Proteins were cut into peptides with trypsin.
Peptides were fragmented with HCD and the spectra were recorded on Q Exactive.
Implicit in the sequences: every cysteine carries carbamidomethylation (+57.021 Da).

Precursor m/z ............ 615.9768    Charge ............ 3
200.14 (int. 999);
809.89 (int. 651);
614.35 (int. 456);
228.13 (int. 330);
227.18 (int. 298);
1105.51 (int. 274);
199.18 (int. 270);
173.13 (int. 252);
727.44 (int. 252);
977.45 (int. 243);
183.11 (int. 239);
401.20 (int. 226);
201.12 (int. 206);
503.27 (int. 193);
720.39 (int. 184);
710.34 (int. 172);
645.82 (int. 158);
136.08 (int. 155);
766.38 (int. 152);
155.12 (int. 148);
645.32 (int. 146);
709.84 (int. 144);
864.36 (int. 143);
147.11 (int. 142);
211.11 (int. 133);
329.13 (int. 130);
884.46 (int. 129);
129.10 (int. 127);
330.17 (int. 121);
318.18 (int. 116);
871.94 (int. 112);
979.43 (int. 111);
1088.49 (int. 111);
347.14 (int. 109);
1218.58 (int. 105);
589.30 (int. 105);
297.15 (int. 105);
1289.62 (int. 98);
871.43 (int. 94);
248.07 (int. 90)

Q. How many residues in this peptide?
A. Residue count: 16.

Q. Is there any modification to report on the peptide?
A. None.

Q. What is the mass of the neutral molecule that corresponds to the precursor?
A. Evaluating 3 × (m/z − 1.00728) gives 1844.909 Da.

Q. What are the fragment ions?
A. 147.11 y1 +K; 318.18 y3 +GN; 589.30 y5 +RD; 864.36 y7 +CD; 977.45 y8 +L; 1105.51 y9 +Q; 1218.58 y10 +I; 1289.62 y11 +A; 645.32 y11++; 709.84 y12++ +E; 766.38 y13++ +L; 809.89 y14++ +S; 228.13 b2 +NL; 129.10 y1-H2O; 1088.49 y9-NH3; 211.11 b2-NH3; 297.15 b3-H2O; 200.14 a2; 173.13 internal-LS-CO; 183.11 internal-LS-H2O; 201.12 internal-LS; 330.17 internal-SLE; 401.20 internal-SLEA; 645.82 y11++ isotope; 710.34 y12++ isotope

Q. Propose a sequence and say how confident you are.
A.
- NLSLEAIQLCDRDGNK [0.99]

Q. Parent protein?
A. Phytanoyl-CoA hydroxylase-interacting protein-like (Phyhipl, Q8BGT8), residues 22 to 37.

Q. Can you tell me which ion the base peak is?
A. The peak at m/z 200.14 comes from a2, that is, the first 2 residues (NL), charge 1+, minus CO.

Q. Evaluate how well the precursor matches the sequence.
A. The calculated m/z equals 615.9756; accordingly, the error equals +1.9 ppm.

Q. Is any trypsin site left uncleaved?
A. Yes, 1: after R12.